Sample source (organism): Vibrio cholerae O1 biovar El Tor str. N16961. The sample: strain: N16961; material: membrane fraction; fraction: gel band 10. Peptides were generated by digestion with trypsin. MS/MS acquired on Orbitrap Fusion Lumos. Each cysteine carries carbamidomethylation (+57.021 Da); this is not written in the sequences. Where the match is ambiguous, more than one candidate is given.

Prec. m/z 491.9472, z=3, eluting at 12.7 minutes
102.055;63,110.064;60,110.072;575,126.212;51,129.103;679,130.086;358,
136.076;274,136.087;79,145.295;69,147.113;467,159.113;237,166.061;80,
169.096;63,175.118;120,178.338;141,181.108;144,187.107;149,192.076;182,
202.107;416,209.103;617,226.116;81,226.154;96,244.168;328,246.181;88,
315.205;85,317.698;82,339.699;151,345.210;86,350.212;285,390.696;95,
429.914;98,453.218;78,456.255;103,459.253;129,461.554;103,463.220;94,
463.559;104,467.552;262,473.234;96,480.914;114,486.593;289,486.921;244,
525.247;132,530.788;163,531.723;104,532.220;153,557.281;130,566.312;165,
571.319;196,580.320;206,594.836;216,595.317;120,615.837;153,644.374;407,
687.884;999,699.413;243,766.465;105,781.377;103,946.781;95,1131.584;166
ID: VSVNRPIHGAQAPK
Probability correct: 99%
Molecular formula: C64H108N22O18; Monoisotopic mass: 1472.8212 Da; Intensity explained: 46%; Bonds covered: 8 of 13; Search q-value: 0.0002; Protein: Uncharacterized protein (VC_1196, Q9KSR0); Position in protein: 213-226; Taxon: Vibrio cholerae; Neutral mass: 1472.820 Da
Annotation: y(13)^2 at 687.88; y(1)-H2O at 129.10; immonium H at 110.07; y(1) at 147.11; y(12)^2 at 644.37; y(1)-NH3 at 130.09; y(2) at 244.17; a(2) at 159.11; y(11)^2 at 594.84; b(11)^2 at 580.32; y(6) at 571.32; b(12)^2 at 615.84; b(2) at 187.11; b(7) at 766.47; y(12)^3 at 429.91; y(2)-H2O at 226.15; y(3) at 315.21; b(2)-H2O at 169.10